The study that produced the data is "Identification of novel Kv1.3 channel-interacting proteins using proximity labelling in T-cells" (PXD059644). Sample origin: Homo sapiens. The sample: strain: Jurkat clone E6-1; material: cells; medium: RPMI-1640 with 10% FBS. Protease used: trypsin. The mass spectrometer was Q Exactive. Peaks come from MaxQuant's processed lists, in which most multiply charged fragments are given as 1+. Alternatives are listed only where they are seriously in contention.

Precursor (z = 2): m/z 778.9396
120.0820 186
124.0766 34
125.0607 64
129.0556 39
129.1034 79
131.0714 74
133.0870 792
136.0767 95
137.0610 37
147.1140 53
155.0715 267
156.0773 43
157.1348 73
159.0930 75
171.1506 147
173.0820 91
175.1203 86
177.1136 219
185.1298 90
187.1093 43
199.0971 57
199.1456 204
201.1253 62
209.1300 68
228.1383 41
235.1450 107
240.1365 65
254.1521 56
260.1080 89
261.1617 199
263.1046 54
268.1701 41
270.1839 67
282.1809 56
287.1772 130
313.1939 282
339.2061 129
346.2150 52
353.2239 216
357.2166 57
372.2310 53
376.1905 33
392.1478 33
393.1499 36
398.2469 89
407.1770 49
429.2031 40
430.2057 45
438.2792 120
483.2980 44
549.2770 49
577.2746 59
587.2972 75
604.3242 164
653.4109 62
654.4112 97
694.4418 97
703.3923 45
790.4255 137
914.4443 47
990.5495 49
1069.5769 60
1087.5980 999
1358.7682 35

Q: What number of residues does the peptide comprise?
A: 16 residues long.

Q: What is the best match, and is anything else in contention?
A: VVASLPSISVPFGGAR
ID confidence: confident, 99%

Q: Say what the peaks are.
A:
120.0820  immonium F
171.1506  a2
175.1203  y1
199.1456  b2
270.1839  b3
339.2061  b4-H2O
357.2166  b4
587.2972  y6-NH3
604.3242  y6
703.3923  y7
790.4255  y8
990.5495  y10
1069.5769  y11-H2O
1087.5980  y11

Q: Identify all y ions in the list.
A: y1, y6, y7, y8, y10 and y11.

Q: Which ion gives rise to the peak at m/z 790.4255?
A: At m/z 790.4255: y8, corresponding to the last 8 residues (SVPFGGAR), charge 1+.